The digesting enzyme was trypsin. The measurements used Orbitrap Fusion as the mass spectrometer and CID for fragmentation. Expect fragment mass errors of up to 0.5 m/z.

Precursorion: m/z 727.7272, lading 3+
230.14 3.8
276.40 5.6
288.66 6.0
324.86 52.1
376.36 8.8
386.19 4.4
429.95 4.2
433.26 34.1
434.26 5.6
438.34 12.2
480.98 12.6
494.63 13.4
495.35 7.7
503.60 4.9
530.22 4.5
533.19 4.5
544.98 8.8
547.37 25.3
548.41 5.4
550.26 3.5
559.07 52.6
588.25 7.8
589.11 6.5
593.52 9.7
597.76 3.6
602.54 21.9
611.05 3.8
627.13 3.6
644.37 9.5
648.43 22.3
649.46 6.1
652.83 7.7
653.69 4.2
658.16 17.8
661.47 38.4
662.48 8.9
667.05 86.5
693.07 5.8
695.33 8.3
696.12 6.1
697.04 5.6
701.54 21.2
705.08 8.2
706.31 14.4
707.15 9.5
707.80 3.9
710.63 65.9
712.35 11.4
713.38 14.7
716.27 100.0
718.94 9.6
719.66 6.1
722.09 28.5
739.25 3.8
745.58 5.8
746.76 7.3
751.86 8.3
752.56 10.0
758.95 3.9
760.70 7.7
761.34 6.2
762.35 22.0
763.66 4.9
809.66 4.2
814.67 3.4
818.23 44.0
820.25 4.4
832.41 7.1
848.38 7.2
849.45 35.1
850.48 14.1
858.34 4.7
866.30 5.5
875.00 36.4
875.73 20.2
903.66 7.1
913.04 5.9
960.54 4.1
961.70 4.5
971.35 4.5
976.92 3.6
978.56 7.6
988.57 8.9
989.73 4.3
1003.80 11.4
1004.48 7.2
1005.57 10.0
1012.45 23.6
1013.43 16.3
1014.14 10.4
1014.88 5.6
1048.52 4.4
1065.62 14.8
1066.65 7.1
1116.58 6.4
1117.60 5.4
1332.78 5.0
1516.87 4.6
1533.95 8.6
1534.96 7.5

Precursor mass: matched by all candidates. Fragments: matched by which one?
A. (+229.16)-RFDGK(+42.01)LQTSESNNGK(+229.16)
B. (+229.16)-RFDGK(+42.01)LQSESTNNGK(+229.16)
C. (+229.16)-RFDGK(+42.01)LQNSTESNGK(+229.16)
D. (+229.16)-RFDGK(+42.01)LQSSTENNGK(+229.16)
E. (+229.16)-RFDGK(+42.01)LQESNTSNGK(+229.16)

Choose B, (+229.16)-RFDGK(+42.01)LQSESTNNGK(+229.16).

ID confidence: 99%
Fragment matches: b3++ = 324.86; y1+ = 376.36; b1+ = 386.19; y2+ = 433.26; y2+ 13C = 434.26; b5++ = 438.34; y7-H2O++ = 480.98; y3+ = 547.37; y3+ 13C = 548.41; b7++ = 559.07; b8-H2O++ or y14-H2O+++ = 593.52; b8++ = 602.54; y4-NH3+ = 644.37; b3+ = 648.43; b3+ 13C = 649.46; b9-H2O++ = 658.16; y4+ = 661.47; y4+ 13C = 662.48; b9++ = 667.05; b10-H2O++ = 701.54; b10++ = 710.63; p-H2O+++ = 722.09; b11-H2O++ = 751.86; y5+ = 762.35; b12++ = 818.23; y6+ = 849.45; y6+ 13C = 850.48; b13++ = 875.00; b14++ = 903.66; y7+ = 978.56; b6+ = 988.57; b6+ 13C = 989.73; y8+ = 1065.62; y8+ 13C = 1066.65; b7+ = 1116.58; b7+ 13C = 1117.60; b9+ = 1332.78; y12+ = 1533.95; y12+ 13C = 1534.96